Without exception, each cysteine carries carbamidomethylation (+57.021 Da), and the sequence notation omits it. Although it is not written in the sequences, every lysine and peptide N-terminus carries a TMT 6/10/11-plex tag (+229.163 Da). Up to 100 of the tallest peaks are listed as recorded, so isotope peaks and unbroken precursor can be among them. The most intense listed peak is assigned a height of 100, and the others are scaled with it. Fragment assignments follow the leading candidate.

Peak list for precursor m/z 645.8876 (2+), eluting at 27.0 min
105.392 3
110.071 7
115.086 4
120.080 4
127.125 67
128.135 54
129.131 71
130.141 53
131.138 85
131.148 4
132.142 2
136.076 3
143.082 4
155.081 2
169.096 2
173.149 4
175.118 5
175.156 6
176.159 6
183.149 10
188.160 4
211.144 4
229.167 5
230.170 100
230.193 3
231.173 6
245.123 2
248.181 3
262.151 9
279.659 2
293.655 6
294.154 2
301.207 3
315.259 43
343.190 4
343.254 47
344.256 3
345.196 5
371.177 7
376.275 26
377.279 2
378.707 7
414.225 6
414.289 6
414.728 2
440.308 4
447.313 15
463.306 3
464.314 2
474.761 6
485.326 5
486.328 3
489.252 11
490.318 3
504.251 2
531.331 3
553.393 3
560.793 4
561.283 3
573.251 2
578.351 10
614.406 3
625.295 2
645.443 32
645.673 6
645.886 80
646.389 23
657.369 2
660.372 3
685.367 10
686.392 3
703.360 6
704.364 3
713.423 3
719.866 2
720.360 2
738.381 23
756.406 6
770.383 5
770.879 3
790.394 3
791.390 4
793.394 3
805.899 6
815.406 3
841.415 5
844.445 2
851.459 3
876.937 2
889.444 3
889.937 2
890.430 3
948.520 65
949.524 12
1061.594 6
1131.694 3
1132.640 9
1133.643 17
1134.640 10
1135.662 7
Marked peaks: 230.170 tag ion, 131.138 reporter ion, 645.886 precursor²⁺, 129.131 reporter ion, 127.125 reporter ion, 948.520 y(6), 128.135 reporter ion, 130.141 reporter ion, 343.254 b(1), 315.259 a(1), 376.275 y(1), 738.381 y(4), 646.389 precursor²⁺ iso1, 447.313 y(2), 949.524 y(6) iso1, 578.351 y(3), 371.177 int. PIC, 474.761 y(6)²⁺, 231.173 tag ion iso1, 440.308 b(2), 131.148 reporter ion, 713.423 b(4), 851.459 y(5), 553.393 b(3), 344.256 b(1) iso1, 573.251 int. PICMA, 377.279 y(1) iso1, 132.142 reporter ion iso1
Rank 1: LPICMAK
Reliability: firm
PTMs: only the fixed ones; Elemental formula: C52[13C]8H105N11[15N]2O13S2; Calculated monoisotopic mass: 1289.7605 Da; Error: +0.1 ppm; Explained intensity: 70%; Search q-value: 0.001; Measured neutral mass: 1289.761 Da; Order not shown by the fragments: none

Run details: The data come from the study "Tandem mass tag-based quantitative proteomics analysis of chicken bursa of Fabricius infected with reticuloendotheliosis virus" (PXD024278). The sample was taken from Gallus gallus. Sample conditions: strain: specific-pathogen-free chicken; material: bursa of Fabricius; fraction: 8. Digestion protease: trypsin. Measured on Q Exactive Plus (HCD).